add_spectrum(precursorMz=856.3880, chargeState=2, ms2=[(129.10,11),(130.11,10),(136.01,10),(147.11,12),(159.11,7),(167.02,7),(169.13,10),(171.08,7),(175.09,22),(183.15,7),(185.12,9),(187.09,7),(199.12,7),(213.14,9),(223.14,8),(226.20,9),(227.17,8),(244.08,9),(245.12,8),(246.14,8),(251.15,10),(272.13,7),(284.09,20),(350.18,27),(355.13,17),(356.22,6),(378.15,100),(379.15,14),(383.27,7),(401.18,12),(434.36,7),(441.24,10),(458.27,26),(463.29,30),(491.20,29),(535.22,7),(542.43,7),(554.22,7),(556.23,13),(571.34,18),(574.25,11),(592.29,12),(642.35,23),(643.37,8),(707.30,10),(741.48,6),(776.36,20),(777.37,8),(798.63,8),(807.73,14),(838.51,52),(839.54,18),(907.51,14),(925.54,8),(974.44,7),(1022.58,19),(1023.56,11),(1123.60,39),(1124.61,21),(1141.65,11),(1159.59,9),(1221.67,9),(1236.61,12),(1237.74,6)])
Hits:
1. (pyro)-QEHLTDS(ph)PVALGPER, 0.95
PTMs: cyclisation to pyroglutamate on the N-terminus and phosphorylation on S7 | Intensity explained: 67% | Backbone bonds with an ion: 11 of 14 | Protein: DENN domain-containing protein 5B (Dennd5b, A2RSQ0) | Position in protein: 816-830 | Order taken from the database: Q1-H3, P13-E14
Matched peaks: 175.09 = y1, 401.18 = y3, 458.27 = y4, 571.34 = y5, 642.35 = y6, 741.48 = y7, 838.51 = y8, 1221.67 = y11, 378.15 = b3, 491.20 = b4, 592.29 = b5, 707.30 = b6, 383.27 = y3-H2O, 441.24 = y4-NH3, 554.22 = y5-NH3, 907.51 = y9-H3PO4, 1022.58 = y10-H3PO4, 1123.60 = y11-H3PO4, 223.14 = b2-H2O, 574.25 = b5-H2O, 776.36 = b7-H3PO4, 213.14 = a2, 350.18 = a3, 463.29 = a4, 1236.61 = y12-H3PO4 or b11-H2O, 379.15 = b3 isotope, 643.37 = y6 isotope, 777.37 = b7-H3PO4 isotope, 839.54 = y8 isotope, 1023.56 = y10-H3PO4 isotope, 1124.61 = y11-H3PO4 isotope

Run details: Sample species: Mus musculus. Source instrument: Orbitrap Fusion Lumos. The fragment scans are low resolution (about ±0.5 m/z).